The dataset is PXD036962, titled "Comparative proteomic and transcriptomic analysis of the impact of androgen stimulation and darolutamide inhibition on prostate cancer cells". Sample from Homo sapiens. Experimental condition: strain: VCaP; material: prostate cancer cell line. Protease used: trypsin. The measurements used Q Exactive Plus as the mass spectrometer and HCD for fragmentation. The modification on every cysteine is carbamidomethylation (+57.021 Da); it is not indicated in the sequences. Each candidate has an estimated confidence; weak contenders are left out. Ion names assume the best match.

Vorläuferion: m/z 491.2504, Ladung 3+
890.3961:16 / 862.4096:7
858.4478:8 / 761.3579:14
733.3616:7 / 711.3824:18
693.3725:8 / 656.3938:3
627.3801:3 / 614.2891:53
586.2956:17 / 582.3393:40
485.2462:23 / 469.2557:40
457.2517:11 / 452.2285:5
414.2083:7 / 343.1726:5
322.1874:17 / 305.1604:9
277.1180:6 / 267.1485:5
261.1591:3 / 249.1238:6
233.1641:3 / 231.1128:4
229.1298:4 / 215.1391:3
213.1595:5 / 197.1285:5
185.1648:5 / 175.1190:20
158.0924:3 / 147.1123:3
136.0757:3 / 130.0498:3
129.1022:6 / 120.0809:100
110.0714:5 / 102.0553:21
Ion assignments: imm(E) at 102.0553, imm(F) at 120.0809, y1-17 at 158.0924, y1 at 175.1190, internal LF-28 at 233.1641, internal EF-28 at 249.1238, internal LF at 261.1591, internal EF at 277.1180, y2-17 at 305.1604, y2 at 322.1874, b3 at 343.1726, b4 at 414.2083, y3-17 at 452.2285, a5 at 457.2517, y3 at 469.2557, b5 at 485.2462, y4 at 582.3393, a6 at 586.2956, b6 at 614.2891, y5-18 at 693.3725, y5 at 711.3824, a7 at 733.3616, b7 at 761.3579, y6 at 858.4478, a8 at 862.4096, b8 at 890.3961
Sequences that fit:
  ARDAAEFELFFR (prob. 99%)
PTMs: none
Mass error: +2.6 ppm
Intensity explained: 89%
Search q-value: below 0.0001
From protein: Nicotinate phosphoribosyltransferase (NAPRT, Q6XQN6)
Species: Homo sapiens
Observed mass: 1470.729 Da
Order taken from the database: A1-D3